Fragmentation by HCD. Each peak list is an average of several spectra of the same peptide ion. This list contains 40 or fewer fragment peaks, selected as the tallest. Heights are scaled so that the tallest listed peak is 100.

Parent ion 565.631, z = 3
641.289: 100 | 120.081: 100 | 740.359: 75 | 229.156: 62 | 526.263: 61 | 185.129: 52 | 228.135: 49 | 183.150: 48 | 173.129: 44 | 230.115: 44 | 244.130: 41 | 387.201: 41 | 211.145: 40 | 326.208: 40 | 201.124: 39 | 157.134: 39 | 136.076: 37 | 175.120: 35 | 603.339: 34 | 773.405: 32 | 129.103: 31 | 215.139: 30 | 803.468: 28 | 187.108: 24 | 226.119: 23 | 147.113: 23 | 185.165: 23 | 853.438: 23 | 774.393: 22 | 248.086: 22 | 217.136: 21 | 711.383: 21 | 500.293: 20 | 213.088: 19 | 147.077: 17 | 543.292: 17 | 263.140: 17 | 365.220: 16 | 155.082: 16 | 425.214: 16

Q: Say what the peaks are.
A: 136.08 (imm Y) | 157.13 (a2+) | 175.12 (y1+) | 185.13 (b2+) | 387.20 (int. ALAM) | 425.21 (y3+) | 500.29 (b5+) | 526.26 (y4+) | 641.29 (y5+) | 740.36 (y6+) | 853.44 (y7+)

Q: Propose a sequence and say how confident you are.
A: {"LALAMPSSALVDTYSR": "99%"}

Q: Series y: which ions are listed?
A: y1, y3, y4, y5, y6 and y7.

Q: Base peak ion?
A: m/z 641.289 corresponds to y5+, i.e. the last 5 residues (DTYSR), charge 1+.

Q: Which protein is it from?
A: Peptidoglycan D,D-transpeptidase FtsI (ftsI, P0AD68), residues 367 to 382.

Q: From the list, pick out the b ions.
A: b2 and b5.